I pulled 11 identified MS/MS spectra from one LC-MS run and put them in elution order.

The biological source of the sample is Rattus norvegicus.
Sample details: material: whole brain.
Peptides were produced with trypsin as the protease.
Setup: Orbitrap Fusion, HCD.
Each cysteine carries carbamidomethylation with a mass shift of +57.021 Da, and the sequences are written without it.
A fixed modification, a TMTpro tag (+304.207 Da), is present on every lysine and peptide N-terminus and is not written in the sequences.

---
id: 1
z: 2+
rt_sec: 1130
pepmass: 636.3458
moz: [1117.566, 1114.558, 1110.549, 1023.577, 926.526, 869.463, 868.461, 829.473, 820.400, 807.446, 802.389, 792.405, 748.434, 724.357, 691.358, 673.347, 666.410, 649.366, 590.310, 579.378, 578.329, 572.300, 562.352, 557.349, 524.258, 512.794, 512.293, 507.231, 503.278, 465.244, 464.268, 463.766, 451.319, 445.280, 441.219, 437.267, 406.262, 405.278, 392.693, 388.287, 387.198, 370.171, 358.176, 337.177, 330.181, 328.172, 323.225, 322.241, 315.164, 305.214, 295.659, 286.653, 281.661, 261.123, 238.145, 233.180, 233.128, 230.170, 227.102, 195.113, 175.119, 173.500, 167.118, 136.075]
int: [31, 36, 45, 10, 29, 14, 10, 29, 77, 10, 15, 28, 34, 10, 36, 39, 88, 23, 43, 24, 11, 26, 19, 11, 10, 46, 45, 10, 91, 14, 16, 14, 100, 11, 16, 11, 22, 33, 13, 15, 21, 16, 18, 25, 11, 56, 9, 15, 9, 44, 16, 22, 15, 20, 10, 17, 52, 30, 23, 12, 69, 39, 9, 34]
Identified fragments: 175.12 = y1 +R; 387.20 = y3 +PD; 524.26 = y4 +H; 807.45 = y7 +LAV; 465.24 = b1 +C; 578.33 = b2 +L; 649.37 = b3 +A; 748.43 = b4 +V; 370.17 = y3-NH3; 507.23 = y4-NH3; 305.21 = tag ion
Interpretation: CLAVHPDR
Probability correct: 0.90
Could also be: none
Elemental formula: C48[13C]7H91N15[15N]2O15S; Backbone bonds with an ion: 6 of 7; Source protein: Echinoderm microtubule-associated protein-like 1 (Eml1, Q4V8C3); Residues: 275-282; Protein's organism: Rattus norvegicus; Order not shown by the fragments: P6-D7

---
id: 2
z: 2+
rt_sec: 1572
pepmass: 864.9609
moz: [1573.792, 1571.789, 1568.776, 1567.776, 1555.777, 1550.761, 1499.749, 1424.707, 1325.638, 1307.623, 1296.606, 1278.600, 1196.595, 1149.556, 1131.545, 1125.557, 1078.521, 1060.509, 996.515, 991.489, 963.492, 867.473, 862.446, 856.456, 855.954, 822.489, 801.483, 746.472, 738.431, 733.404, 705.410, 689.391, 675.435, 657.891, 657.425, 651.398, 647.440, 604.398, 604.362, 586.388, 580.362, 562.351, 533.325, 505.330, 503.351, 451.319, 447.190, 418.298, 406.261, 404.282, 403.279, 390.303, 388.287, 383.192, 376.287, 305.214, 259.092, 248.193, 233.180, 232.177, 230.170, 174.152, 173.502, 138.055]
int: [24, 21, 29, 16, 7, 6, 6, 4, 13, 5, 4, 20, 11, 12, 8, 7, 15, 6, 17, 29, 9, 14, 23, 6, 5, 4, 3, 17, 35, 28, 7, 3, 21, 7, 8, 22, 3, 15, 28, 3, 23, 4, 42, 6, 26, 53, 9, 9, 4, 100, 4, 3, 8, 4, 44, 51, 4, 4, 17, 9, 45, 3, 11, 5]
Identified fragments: 451.32 = y1 +K; 580.36 = y2 +E; 651.40 = y3 +A; 738.43 = y4 +S; 867.47 = y5 +E; 996.52 = y6 +E; 1125.56 = y7 +E; 1196.60 = y8 +A; 1325.64 = y9 +E; 404.28 = b1 +V; 533.33 = b2 +E; 604.36 = b3 +A; 733.40 = b4 +E; 862.45 = b5 +E; 991.49 = b6 +E; 1078.52 = b7 +S; 1149.56 = b8 +A; 1278.60 = b9 +E; 562.35 = y2-H2O; 1307.62 = y9-H2O; 1060.51 = b7-H2O; 1131.55 = b8-H2O; 376.29 = a1; 505.33 = a2; 705.41 = a4; 963.49 = a6; 855.95 = prec-H2O++; 259.09 = internal EE; 305.21 = tag ion; 856.46 = prec-H2O++ 13C
Interpretation: VEAEEESAEK
Probability correct: 0.99
Could also be: none
Elemental formula: C61[13C]14H123N13[15N]4O28; Backbone bonds with an ion: 9 of 9; Source protein: DNA-binding protein SATB (Satb2, A6IP31); Residues: 713-722; Protein's organism: Rattus norvegicus; Order not shown by the fragments: none

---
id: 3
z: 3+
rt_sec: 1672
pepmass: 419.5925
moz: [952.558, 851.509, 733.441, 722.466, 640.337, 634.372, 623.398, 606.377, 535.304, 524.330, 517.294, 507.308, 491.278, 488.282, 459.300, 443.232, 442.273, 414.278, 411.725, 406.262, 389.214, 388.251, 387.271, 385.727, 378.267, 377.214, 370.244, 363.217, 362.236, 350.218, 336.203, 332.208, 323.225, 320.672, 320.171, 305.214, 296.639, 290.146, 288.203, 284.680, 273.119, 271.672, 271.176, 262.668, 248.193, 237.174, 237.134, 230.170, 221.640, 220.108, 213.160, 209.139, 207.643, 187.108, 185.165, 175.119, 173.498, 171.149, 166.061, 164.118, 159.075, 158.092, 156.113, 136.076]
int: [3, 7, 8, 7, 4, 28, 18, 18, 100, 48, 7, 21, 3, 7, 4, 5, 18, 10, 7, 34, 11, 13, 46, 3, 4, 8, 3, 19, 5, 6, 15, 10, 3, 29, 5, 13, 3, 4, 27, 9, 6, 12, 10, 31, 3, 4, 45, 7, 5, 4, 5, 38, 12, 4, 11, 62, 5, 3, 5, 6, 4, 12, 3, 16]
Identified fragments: 175.12 = y1 +R; 288.20 = y2 +I; 387.27 = y3 +V; 524.33 = y4 +H; 262.67 = y4++; 623.40 = y5 +V; 722.47 = y6 +V; 851.51 = y7 +E; 406.26 = b1 +T; 535.30 = b2 +E; 634.37 = b3 +V; 733.44 = b4 +V; 158.09 = y1-NH3; 271.18 = y2-NH3; 370.24 = y3-NH3; 517.29 = b2-H2O; 378.27 = a1; 507.31 = a2; 606.38 = a3; 185.17 = internal VI-CO; 209.14 = internal VH-CO; 213.16 = internal VI; 237.13 = internal VH; 336.20 = internal VVH; 350.22 = internal HVI; 305.21 = tag ion
Interpretation: TEVVHVIR
Probability correct: 0.99
Could also be: none
Elemental formula: C50[13C]7H98N14[15N]2O15; Backbone bonds with an ion: 7 of 7; Source protein: Ankyrin-3 (Ank3, O70511); Residues: 2158-2165; Protein's organism: Rattus norvegicus; Order not shown by the fragments: none

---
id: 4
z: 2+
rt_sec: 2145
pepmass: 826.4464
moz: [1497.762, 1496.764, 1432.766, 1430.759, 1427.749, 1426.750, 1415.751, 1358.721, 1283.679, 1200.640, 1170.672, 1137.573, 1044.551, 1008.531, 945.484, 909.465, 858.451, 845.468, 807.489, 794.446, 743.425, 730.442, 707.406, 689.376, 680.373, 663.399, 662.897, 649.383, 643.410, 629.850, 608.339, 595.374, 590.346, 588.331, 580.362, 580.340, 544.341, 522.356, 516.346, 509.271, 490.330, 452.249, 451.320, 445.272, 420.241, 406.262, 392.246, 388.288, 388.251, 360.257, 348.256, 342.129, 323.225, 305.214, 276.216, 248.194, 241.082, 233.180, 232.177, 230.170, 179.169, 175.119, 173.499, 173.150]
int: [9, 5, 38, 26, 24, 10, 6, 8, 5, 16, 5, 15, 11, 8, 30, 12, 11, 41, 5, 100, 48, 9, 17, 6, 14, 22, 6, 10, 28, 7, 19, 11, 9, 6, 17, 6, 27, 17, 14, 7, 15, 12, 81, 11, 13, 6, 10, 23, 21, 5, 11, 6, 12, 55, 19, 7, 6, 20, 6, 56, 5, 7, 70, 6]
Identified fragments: 451.32 = y1 +K; 580.36 = y2 +E; 743.43 = y3 +Y; 858.45 = y4 +D; 945.48 = y5 +S; 1044.55 = y6 +V; 1200.64 = y8 +GV; 452.25 = b1 +M[+15.9949]; 509.27 = b2 +G; 608.34 = b3 +V; 707.41 = b4 +V; 794.45 = b5 +S; 909.47 = b6 +D; 445.27 = b2-CH4SO; 544.34 = b3-CH4SO; 643.41 = b4-CH4SO; 730.44 = b5-CH4SO; 845.47 = b6-CH4SO; 1008.53 = b7-CH4SO; 1137.57 = b8-CH4SO; 580.34 = a3; 305.21 = tag ion
Interpretation: M[+15.9949]GVVSDYEK
Probability correct: 0.99
Could also be: none
Elemental formula: C60[13C]14H120N12[15N]4O23S; Backbone bonds with an ion: 8 of 8; Source protein: Ubiquitin-like modifier-activating enzyme 5 (Uba5, Q5M7A4); Residues: 60-68; Protein's organism: Rattus norvegicus; Order not shown by the fragments: none

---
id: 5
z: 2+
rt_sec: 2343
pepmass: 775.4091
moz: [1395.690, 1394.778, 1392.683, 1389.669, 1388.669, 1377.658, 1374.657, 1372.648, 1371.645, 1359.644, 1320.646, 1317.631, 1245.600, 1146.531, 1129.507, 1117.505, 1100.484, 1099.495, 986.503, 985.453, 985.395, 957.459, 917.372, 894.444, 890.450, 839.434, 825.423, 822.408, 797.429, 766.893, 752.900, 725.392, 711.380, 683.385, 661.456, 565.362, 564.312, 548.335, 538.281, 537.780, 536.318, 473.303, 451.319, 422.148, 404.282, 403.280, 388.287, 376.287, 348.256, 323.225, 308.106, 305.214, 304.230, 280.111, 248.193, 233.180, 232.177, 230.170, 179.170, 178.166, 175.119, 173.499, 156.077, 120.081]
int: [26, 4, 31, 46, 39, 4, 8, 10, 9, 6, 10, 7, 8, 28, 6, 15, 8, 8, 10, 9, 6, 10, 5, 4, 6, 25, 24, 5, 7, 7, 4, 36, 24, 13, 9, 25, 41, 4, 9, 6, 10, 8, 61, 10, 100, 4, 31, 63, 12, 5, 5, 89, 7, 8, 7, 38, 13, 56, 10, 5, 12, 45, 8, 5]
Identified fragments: 451.32 = y1 +K; 565.36 = y2 +N; 725.39 = y3 +C; 839.43 = y4 +N; 986.50 = y5 +F; 1146.53 = y6 +C; 404.28 = b1 +V; 564.31 = b2 +C; 711.38 = b3 +F; 825.42 = b4 +N; 985.45 = b5 +C; 1099.50 = b6 +N; 548.34 = y2-NH3; 822.41 = y4-NH3; 1129.51 = y6-NH3; 376.29 = a1; 536.32 = a2; 683.39 = a3; 797.43 = a4; 957.46 = a5; 766.89 = prec-NH3++; 280.11 = internal CF-CO; 308.11 = internal CF; 422.15 = internal CFN; 120.08 = immonium F; 305.21 = tag ion
Interpretation: VCFNCNK
Probability correct: 0.99
Could also be: none
Elemental formula: C54[13C]14H110N14[15N]4O18S2; Backbone bonds with an ion: 6 of 6; Source protein: Zinc finger FYVE domain-containing protein 1 (Zfyve1, D4A3T4); Residues: 766-772; Protein's organism: Rattus norvegicus; Order not shown by the fragments: none

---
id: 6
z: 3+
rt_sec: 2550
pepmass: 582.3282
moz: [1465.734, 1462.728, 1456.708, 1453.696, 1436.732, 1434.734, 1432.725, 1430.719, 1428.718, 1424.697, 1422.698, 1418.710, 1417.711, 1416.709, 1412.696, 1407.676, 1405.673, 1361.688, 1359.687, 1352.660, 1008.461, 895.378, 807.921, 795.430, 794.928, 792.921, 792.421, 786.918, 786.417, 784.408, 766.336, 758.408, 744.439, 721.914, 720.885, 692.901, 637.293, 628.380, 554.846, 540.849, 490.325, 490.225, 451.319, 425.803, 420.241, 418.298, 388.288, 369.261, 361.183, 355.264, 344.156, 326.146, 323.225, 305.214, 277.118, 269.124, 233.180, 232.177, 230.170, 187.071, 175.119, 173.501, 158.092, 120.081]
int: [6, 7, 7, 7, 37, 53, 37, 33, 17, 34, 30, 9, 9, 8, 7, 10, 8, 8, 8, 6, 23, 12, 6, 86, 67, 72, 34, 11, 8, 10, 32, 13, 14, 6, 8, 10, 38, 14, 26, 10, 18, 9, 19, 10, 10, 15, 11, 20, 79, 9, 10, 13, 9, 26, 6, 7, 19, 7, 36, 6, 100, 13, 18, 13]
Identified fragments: 175.12 = y1 +R; 361.18 = y3 +GE; 490.23 = y4 +E; 637.29 = y5 +F; 766.34 = y6 +E; 895.38 = y7 +E; 1008.46 = y8 +L; 369.26 = b1++ +K; 425.80 = b2++ +L; 490.33 = b3++ +E; 554.85 = b4++ +E; 628.38 = b5++ +F; 692.90 = b6++ +E; 158.09 = y1-NH3; 344.16 = y3-NH3; 120.08 = immonium F; 305.21 = tag ion
Interpretation: KLEEFEGER
Probability correct: 0.99
Could also be: none
Elemental formula: C65[13C]14H127N15[15N]4O24; Backbone bonds with an ion: 7 of 8; Source protein: Golgin A3 (Golga3, D3ZLD5); Residues: 669-677; Protein's organism: Rattus norvegicus; Order not shown by the fragments: G7-E8

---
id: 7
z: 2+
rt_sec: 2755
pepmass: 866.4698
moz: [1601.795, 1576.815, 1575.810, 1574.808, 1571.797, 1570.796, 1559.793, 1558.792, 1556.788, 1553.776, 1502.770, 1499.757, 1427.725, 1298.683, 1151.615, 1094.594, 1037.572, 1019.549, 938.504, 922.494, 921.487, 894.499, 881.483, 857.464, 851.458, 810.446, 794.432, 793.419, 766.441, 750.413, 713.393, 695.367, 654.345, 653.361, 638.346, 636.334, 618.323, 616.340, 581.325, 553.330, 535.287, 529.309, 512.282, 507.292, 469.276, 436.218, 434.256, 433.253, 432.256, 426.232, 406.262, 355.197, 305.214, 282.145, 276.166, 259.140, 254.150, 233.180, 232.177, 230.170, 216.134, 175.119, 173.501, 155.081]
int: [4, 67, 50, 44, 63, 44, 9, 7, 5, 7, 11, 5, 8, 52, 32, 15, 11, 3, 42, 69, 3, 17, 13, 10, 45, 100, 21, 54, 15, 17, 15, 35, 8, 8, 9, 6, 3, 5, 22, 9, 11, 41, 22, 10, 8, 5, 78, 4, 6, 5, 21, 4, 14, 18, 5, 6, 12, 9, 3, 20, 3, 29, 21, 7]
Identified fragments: 175.12 = y1 +R; 276.17 = y2 +T; 432.26 = y4 +GV; 529.31 = y5 +P; 616.34 = y6 +S; 713.39 = y7 +P; 810.45 = y8 +P; 881.48 = y9 +A; 938.50 = y10 +G; 1037.57 = y11 +V; 1094.59 = y12 +G; 1151.62 = y13 +G; 1298.68 = y14 +F; 434.26 = b1 +E; 581.33 = b2 +F; 638.35 = b3 +G; 695.37 = b4 +G; 794.43 = b5 +V; 851.46 = b6 +G; 922.49 = b7 +A; 1019.55 = b8 +P; 259.14 = y2-NH3; 512.28 = y5-NH3; 793.42 = y8-NH3; 406.26 = a1; 553.33 = a2; 766.44 = a5; 894.50 = a7; 857.46 = prec-H2O++; 155.08 = internal PG; 254.15 = internal PGV; 282.15 = internal PPS; 355.20 = internal PGVT; 436.22 = internal PPSPG; 535.29 = internal PPSPGV; 305.21 = tag ion
Interpretation: EFGGVGAPPSPGVTR
Probability correct: 0.99
Could also be: none
Elemental formula: C71[13C]7H123N19[15N]2O23; Backbone bonds with an ion: 13 of 14; Source protein: Synaptojanin-1 (Synj1, Q62910); Residues: 1138-1152; Protein's organism: Rattus norvegicus; Order not shown by the fragments: G12-V13

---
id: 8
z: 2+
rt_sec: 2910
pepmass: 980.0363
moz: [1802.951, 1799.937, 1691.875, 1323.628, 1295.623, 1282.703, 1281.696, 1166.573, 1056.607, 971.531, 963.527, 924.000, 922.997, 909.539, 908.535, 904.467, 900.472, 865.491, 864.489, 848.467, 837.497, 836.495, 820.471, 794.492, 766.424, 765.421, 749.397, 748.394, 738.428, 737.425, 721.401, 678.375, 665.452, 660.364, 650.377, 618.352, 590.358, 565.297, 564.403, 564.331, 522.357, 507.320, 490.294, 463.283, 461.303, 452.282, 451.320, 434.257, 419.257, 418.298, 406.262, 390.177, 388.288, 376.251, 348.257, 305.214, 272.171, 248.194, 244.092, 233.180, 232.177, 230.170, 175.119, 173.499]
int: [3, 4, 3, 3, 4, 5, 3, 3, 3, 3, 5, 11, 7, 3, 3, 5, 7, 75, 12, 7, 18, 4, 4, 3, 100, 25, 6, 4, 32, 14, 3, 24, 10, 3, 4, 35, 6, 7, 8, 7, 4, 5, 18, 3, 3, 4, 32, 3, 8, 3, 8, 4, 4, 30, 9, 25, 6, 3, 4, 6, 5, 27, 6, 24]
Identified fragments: 451.32 = y1 +K; 564.40 = y2 +L; 665.45 = y3 +T; 794.49 = y4 +E; 908.54 = y5 +N; 1281.70 = y8 +PEF; 406.26 = b1 +T; 463.28 = b2 +G; 564.33 = b3 +T; 678.38 = b4 +N; 904.47 = b6 +PE; 660.36 = b4-H2O; 650.38 = a4; 971.53 = prec-NH3++; 305.21 = tag ion; 909.54 = y5 13C; 1282.70 = y8 13C
Interpretation: TGTNPEFNETLK
Probability correct: 0.99
Could also be: none
Elemental formula: C74[13C]14H141N17[15N]4O28; Backbone bonds with an ion: 10 of 11; Source protein: Synaptotagmin-like protein 5 (Sytl5, Q812E4); Residues: 490-501; Protein's organism: Rattus norvegicus; Order not shown by the fragments: P5-E6

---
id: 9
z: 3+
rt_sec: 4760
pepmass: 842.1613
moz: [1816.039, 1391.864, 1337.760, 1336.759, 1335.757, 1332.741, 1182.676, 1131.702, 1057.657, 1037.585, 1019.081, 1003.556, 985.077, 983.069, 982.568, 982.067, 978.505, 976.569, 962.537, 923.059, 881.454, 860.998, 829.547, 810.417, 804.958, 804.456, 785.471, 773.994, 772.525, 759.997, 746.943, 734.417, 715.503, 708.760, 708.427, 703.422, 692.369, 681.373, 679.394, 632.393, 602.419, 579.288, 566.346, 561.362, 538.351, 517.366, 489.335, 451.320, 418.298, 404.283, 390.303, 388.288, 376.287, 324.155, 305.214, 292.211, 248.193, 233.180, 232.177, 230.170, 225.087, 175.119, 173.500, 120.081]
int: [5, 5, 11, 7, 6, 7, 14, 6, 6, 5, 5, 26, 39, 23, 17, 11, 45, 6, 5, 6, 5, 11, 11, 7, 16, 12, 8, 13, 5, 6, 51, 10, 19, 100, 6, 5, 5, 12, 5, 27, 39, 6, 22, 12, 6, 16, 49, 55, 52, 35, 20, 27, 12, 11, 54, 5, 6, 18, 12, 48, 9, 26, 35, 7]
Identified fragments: 451.32 = y1 +K; 566.35 = y2 +D; 681.37 = y3 +D; 810.42 = y4 +E; 881.45 = y5 +A; 978.51 = y6 +P; 734.42 = y8++ +GK; 418.30 = b1 +L; 489.34 = b2 +A; 602.42 = b3 +I; 715.50 = b4 +L; 772.53 = b5 +G; 829.55 = b6 +G; 1057.66 = b8 +VE; 773.99 = b10++ +GK; 1037.59 = b15++; 390.30 = a1; 305.21 = tag ion
Interpretation: LAILGGVEGKPAEDDK
Probability correct: 0.99
Could also be: none
Elemental formula: C94[13C]21H193N21[15N]6O34; Backbone bonds with an ion: 13 of 15; Source protein: Ectonucleoside triphosphate diphosphohydrolase 6 (Entpd6, Q9ER31); Residues: 276-291; Protein's organism: Rattus norvegicus; Order not shown by the fragments: V7-E8, G9-K10

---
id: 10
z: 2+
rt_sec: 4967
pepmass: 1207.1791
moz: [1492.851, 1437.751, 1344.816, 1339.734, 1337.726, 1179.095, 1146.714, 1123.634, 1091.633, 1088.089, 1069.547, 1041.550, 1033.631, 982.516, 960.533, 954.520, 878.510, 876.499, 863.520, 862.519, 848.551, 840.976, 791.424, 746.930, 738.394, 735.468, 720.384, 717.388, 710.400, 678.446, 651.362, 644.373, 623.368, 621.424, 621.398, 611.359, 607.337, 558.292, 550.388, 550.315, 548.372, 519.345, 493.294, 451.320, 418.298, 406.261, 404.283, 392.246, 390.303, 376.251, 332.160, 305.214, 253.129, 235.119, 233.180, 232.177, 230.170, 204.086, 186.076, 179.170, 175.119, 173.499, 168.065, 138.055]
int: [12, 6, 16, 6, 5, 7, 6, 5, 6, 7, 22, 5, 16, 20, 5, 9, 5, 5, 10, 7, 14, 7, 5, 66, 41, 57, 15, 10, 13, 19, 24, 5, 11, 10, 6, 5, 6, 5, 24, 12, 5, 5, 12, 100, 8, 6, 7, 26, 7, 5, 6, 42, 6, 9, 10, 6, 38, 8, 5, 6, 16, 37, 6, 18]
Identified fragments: 451.32 = y1 +K; 550.39 = y2 +V; 621.42 = y3 +A; 678.45 = y4 +G; 735.47 = y5 +G; 848.55 = y6 +I; 1033.63 = y8 +GQ; 1146.71 = y9 +L; 1344.82 = y11 +PT; 392.25 = b1 +S; 493.29 = b2 +T; 550.32 = b3 +G; 651.36 = b4 +T; 738.39 = b5 +S; 982.52 = b7 +PF; 1069.55 = b8 +S; 1437.75 = b12; 720.38 = b5-H2O; 623.37 = a4; 710.40 = a5; 954.52 = a7; 1041.55 = a8; 332.16 = internal SPF; 305.21 = tag ion
Interpretation: STGTSPFSPTLGQIGGAVK
Probability correct: 0.99
Could also be: none
Elemental formula: C95[13C]14H179N23[15N]4O33; Backbone bonds with an ion: 16 of 18; Source protein: Phosphatidylinositol 4-phosphate 3-kinase C2 domain-containing subunit alpha (Pik3c2a, D3ZTF6); Residues: 1547-1565; Protein's organism: Rattus norvegicus; Order not shown by the fragments: P6-F7, P9-T10

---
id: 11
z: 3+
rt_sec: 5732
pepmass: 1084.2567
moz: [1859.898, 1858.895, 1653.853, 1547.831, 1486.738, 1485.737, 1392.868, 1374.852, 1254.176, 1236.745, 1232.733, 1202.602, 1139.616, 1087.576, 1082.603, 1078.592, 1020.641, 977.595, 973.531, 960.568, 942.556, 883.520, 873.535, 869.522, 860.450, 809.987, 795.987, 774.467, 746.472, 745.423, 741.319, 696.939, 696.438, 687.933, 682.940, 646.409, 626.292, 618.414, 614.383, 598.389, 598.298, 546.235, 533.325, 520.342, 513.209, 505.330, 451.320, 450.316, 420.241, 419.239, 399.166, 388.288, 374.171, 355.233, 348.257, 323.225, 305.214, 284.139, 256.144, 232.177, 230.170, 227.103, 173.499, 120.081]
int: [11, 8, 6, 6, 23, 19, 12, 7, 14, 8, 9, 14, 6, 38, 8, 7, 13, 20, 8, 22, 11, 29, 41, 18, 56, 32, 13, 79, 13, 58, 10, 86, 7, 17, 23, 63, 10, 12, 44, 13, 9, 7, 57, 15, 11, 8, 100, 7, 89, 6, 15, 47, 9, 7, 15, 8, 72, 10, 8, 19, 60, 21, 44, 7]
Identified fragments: 451.32 = y1 +K; 614.38 = y2 +Y; 745.42 = y3 +M; 860.45 = y4 +D; 973.53 = y5 +I; 1087.58 = y6 +N; 1202.60 = y7 +D; 1485.74 = y9 +PW; 1858.90 = y12 +PEF; 420.24 = b1 +D; 533.33 = b2 +L; 646.41 = b3 +L; 774.47 = b4 +Q; 873.54 = b5 +V; 960.57 = b6 +S; 1392.87 = b7 +K; 696.94 = b7++; 809.99 = b9++ +PE; 883.52 = b10++ +F; 1082.60 = b13++ +PWD; 1139.62 = b14++ +N; 942.56 = b6-H2O; 1374.85 = b7-H2O; 687.93 = b7-H2O++; 505.33 = a2; 618.41 = a3; 746.47 = a4; 1078.59 = prec-NH3+++; 227.10 = internal PE; 256.14 = internal PW-CO; 284.14 = internal PW; 355.23 = internal LLQ; 374.17 = internal PEF; 399.17 = internal PWD; 513.21 = internal PWDN; 520.34 = internal SK; 546.24 = internal FPWD; 626.29 = internal PWDNI; 741.32 = internal PWDNID; 120.08 = immonium F; 305.21 = tag ion; 1486.74 = y9 13C; 1859.90 = y12 13C
Interpretation: DLLQVSKPEFPWDNIDMYK
Probability correct: 0.99
Could also be: none
Elemental formula: C132[13C]21H235N27[15N]6O41S; Backbone bonds with an ion: 16 of 18; Source protein: Proenkephalin-A (Penk, P04094); Residues: 67-85; Protein's organism: Rattus norvegicus; Order not shown by the fragments: P8-E9, P11-W12